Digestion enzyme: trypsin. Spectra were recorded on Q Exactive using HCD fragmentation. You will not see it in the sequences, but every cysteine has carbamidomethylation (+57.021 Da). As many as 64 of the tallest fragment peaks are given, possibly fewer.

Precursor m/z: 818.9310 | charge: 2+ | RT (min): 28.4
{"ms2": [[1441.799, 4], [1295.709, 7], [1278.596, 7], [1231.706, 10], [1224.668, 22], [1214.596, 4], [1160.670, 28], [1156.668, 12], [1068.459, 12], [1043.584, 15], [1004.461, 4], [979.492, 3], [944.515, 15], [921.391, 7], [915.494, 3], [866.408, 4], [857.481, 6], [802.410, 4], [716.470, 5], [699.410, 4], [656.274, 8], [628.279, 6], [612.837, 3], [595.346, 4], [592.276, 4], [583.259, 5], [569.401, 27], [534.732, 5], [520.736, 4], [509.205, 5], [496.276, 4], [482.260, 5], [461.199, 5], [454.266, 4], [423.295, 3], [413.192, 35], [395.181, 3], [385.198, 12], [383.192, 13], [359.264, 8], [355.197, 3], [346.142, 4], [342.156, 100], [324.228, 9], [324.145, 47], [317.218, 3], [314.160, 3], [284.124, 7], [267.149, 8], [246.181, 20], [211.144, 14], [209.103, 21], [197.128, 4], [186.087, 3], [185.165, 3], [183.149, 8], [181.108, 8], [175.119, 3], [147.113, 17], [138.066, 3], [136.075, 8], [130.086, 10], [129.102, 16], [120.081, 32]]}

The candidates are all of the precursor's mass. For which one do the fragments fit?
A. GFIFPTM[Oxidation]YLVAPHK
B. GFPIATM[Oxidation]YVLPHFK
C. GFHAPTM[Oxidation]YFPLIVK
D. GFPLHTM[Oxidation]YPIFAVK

It is C, GFHAPTM[Oxidation]YFPLIVK.

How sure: confident, 99%
Ion assignments:
| m/z | ion |
|---|---|
| 120.081 | immonium F |
| 129.102 | y1-H2O |
| 130.086 | y1-NH3 |
| 136.075 | immonium Y |
| 147.113 | y1 |
| 181.108 | int(HA-CO) |
| 183.149 | int(PL-CO) |
| 209.103 | int(HA) |
| 211.144 | int(PL) |
| 246.181 | y2 |
| 314.160 | a3 |
| 324.145 | b3-H2O |
| 324.228 | int(PLI) |
| 342.156 | b3 |
| 346.142 | int(PTM[Oxidation]) |
| 359.264 | y3 |
| 385.198 | a4 |
| 395.181 | b4-H2O |
| 413.192 | b4 |
| 423.295 | int(PLIV) |
| 461.199 | b8++ |
| 509.205 | int(PTM[Oxidation]Y) |
| 534.732 | b9++ |
| 569.401 | y5 |
| 583.259 | b10++ |
| 612.837 | y10++ |
| 656.274 | int(PTM[Oxidation]YF) |
| 716.470 | y6 |
| 921.391 | b8 |
| 1004.461 | b9-CH4SO |
| 1068.459 | b9 |
| 1160.670 | y10-CH4SO |
| 1214.596 | b11-CH4SO |
| 1224.668 | y10 |
| 1231.706 | y11-CH4SO |
| 1278.596 | b11 |
| 1295.709 | y11 |
Probable co-eluting peptide: VPADVIVSGTPINISR (2+), giving y1 175.119, b2 197.128, b4 383.192, b5 482.260, b6 595.346, y6 699.410, y8 857.481, y9 944.515, y10 1043.584, y11 1156.668, y14 1441.799